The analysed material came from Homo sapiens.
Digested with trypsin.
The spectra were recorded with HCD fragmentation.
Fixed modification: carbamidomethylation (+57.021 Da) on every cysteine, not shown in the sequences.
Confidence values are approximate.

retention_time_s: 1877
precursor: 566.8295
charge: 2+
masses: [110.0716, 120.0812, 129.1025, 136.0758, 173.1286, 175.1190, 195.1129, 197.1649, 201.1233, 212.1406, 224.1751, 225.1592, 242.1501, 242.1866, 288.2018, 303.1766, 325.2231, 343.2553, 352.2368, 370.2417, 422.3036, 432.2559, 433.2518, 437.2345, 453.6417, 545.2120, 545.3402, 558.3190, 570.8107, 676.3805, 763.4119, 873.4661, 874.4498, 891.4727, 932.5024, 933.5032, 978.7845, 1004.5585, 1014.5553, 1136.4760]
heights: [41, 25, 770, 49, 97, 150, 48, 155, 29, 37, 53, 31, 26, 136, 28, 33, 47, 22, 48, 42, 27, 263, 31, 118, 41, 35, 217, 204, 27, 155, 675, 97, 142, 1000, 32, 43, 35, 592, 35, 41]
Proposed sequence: KLQSMLGSLR
ID confidence: 99%
Elemental formula: C48H89N15O14S
Monoisotopic mass: 1131.6434 Da
Precursor error: +0.9 ppm
Intensity explained: 72%
Observed mass: 1131.644 Da
Stretches of unproven order: G7-S8
Annotation: {"175.1190": "y1+", "288.2018": "y2+", "432.2559": "y4+", "545.3402": "y5+", "676.3805": "y6+", "763.4119": "y7+", "891.4727": "y8+", "1004.5585": "y9+", "242.1866": "b2+", "370.2417": "b3+", "873.4661": "y8-H2O+", "874.4498": "y8-NH3+", "437.2345": "y8-H2O++", "224.1751": "b2-H2O+", "225.1592": "b2-NH3+", "352.2368": "b3-H2O+", "558.3190": "precursor-NH3++", "173.1286": "int(SL-CO)", "201.1233": "int(SL)", "242.1501": "int(LQ)"}